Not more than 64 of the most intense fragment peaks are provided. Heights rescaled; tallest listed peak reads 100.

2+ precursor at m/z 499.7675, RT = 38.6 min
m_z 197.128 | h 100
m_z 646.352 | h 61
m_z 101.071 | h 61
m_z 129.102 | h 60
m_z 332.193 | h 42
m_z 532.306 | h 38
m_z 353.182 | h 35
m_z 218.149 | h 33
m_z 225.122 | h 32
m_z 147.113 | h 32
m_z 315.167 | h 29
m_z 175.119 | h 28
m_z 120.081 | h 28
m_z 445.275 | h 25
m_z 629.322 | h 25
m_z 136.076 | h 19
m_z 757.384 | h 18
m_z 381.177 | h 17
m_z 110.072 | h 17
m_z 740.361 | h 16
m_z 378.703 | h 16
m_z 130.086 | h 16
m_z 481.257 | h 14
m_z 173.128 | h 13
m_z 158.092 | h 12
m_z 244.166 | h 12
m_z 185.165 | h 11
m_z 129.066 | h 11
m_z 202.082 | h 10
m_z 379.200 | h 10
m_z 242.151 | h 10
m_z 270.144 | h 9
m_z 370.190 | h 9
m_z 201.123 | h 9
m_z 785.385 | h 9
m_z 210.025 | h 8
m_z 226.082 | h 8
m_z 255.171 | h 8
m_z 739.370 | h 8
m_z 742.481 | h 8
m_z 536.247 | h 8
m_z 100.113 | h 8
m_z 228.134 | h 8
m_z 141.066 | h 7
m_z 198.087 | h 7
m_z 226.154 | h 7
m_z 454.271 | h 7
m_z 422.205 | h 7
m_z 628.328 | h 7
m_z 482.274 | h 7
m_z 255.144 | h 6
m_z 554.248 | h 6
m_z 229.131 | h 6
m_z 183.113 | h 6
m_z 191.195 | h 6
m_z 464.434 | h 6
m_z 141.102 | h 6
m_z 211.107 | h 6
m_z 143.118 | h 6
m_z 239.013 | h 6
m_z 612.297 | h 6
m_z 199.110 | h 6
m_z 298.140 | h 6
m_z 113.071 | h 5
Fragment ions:
a1	101.071
y1-H2O	129.102
y1-NH3	130.086
y1	147.113
int QD[-18.0106]-CO	198.087
y2-NH3	201.123
y2	218.149
b2-NH3	225.122
int QD[-18.0106]	226.082
int LN	228.134
b2	242.151
int D[-18.0106]SL	298.140
y6 2+	315.167
y3	332.193
b3-NH3	353.182
y7-H2O 2+	370.190
y7 2+	379.200
y4	445.275
y5	532.306
b5-H2O	536.247
b5	554.248
y6-NH3	612.297
y6	629.322
y7-H2O	739.370
y7-NH3	740.361
y7	757.384
Putative IDs:
* QLQD[-18.0106]SLNAK - 90%
Mods: dehydration on D4
Molecular formula: C42H71N13O15
Calculated monoisotopic mass: 997.5193 Da
Matched intensity: 51%
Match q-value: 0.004
Precursor neutral mass: 997.520 Da
Order not shown by the fragments: Q1-L2

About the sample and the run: The peptides result from digestion with trypsin.